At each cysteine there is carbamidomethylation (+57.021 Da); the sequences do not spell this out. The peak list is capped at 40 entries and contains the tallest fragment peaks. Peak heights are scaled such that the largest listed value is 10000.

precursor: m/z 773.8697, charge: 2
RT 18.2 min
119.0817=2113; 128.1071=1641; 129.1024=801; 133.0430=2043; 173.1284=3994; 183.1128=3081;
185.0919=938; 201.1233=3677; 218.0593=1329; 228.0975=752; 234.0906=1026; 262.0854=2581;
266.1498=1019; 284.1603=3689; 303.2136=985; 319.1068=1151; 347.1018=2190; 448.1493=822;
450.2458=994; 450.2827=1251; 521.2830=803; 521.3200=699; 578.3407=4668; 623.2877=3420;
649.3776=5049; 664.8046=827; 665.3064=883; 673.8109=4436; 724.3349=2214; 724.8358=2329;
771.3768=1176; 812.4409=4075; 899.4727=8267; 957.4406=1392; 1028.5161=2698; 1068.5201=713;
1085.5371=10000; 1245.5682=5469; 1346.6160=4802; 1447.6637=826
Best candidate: VTTCGESYAGAFRK (high)
Modifications: only the fixed ones
Formula: C66H103N19O22S
Theoretical neutral mass: 1545.7246 Da
Matched intensity: 89%
Bond coverage: 12 of 13
Protein: Chorismate synthase (aroC, A3DDD8)
Measured neutral mass: 1545.725 Da
Identified fragments: y10 1085.54; y8 899.47; y11 1245.57; y6 649.38; y12 1346.62; y5 578.34; y12++ 673.81; y7 812.44; a2 173.13; b3-H2O 284.16; b2 201.12; y11++ 623.29; b2-H2O 183.11; y9 1028.52; internal-TC 262.09; y13++ M+1 724.84; y13++ 724.33; internal-CGE 347.10; Imm-C(cam) 133.04; internal-CG 218.06; y3 450.28; internal-TCG 319.11; internal-TC-CO 234.09; y2 303.21; y12-H2O++ M+1 665.31; y12-H2O++ 664.80; y13 1447.66; internal-TCGE 448.15; y1-H2O 129.10; y10-NH3 1068.52; y4 521.32

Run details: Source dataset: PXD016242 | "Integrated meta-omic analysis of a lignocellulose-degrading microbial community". Sample conditions: organism: SEM1b microbial consortium (Ruminiclostridium thermocellum, Coprothermobacter proteolyticus, Methanothermobacter thermautotrophicus and others); material: cells from culture; medium: spruce cellulose medium; time: 23 h. Digestion was done with trypsin. Instrument: Q Exactive; fragmentation: HCD.